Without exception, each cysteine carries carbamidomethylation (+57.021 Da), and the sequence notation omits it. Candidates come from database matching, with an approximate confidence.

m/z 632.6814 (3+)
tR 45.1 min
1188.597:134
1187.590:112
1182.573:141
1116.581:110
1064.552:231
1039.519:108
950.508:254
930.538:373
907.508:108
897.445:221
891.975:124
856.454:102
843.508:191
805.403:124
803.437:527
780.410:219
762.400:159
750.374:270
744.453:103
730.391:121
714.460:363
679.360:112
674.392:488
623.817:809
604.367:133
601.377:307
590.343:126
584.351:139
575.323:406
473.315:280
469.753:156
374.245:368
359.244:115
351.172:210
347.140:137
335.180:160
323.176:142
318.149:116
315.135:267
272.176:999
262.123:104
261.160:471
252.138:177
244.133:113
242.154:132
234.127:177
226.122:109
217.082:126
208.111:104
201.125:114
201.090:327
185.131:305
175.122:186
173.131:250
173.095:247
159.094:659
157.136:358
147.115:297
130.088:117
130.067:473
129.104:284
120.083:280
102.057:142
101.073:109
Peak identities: imm(Q) (101.073); imm(E) (102.057); y1-H2O (129.104); y1-NH3 (130.088); y1 (147.115); a2 (157.136); imm(W) (159.094); b2 (185.131); y2-NH3 (244.133); y2 (261.160); y3 (374.245); y4 (473.315); y5-NH3 (584.351); y5 (601.377); b7 (679.360); y6 (714.460); b8-H2O (762.400); b8 (780.410); y7 (843.508); y15²⁺ (856.454); y16²⁺ (891.975); y8 (930.538); b11 (1182.573)
Best hit: IAAQHGTTWSELQVINK
Estimated confidence: very strong
PTMs: none
Molecular formula: C84H134N24O26
Matched intensity: 38%
Precursor neutral mass: 1895.022 Da
Residues whose order the peaks leave open: A3-T7
Another precursor seems to contribute: AENFEVTDAIR, charge 2, m/z 632.82; its peaks: y1 (175.122); b2 (201.090); b3 (315.135); y3 (359.244); y5 (575.323); y6 (674.392); y7 (803.437); y8 (950.508); y9 (1064.552)

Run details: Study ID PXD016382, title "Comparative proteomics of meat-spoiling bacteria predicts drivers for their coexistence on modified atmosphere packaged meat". Conditions of this sample: material: bacterial cells; medium: meat simulation medium; time: exponential growth phase. Protease used: trypsin. Fragmentation: HCD; instrument: Q Exactive HF-X.